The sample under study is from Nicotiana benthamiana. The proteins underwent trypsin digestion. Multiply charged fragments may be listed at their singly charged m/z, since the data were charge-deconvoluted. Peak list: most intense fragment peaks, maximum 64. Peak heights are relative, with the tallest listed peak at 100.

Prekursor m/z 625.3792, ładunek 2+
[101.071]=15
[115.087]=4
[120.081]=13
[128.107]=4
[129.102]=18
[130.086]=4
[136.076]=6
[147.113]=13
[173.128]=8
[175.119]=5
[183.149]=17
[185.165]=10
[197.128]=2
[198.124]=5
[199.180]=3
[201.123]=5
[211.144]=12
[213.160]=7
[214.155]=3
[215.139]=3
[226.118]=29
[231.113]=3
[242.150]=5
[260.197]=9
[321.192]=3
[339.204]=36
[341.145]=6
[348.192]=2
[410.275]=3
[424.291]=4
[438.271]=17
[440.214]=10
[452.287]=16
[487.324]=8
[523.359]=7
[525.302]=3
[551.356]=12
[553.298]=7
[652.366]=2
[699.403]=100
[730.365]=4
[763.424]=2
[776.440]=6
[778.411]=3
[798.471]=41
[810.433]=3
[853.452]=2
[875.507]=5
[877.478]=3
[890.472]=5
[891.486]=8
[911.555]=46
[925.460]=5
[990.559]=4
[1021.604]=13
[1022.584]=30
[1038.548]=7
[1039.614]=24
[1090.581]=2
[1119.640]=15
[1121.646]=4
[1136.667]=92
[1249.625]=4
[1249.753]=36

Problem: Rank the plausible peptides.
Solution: LPQLVPDQVLK
Assignment confidence: 0.99

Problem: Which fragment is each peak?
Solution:
699.403  y6
1136.667  y10
911.555  y8
798.471  y7
339.204  b3
1249.753  precursor
1022.584  y9-NH3
226.118  internal PQ
1039.614  y9
129.102  y1-H2O
438.271  internal PQLV
183.149  a2
452.287  b4
101.071  immonium Q
1119.640  y10-NH3
147.113  y1
1021.604  y9-H2O
211.144  b2
551.356  b5
440.214  internal VPDQ
185.165  internal LV-CO
260.197  y2
891.486  b8
487.324  y4
553.298  internal PDQVL
213.160  internal LV
523.359  a5
341.145  internal PDQ
198.124  internal PQ-CO
242.150  internal QL
424.291  a4
990.559  b9
130.086  y1-NH3
321.192  b3-H2O
214.155  internal QL-CO
197.128  internal VP

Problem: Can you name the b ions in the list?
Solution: b2, b3, b4, b5, b8 and b9.

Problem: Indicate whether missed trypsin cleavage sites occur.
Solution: No site was missed.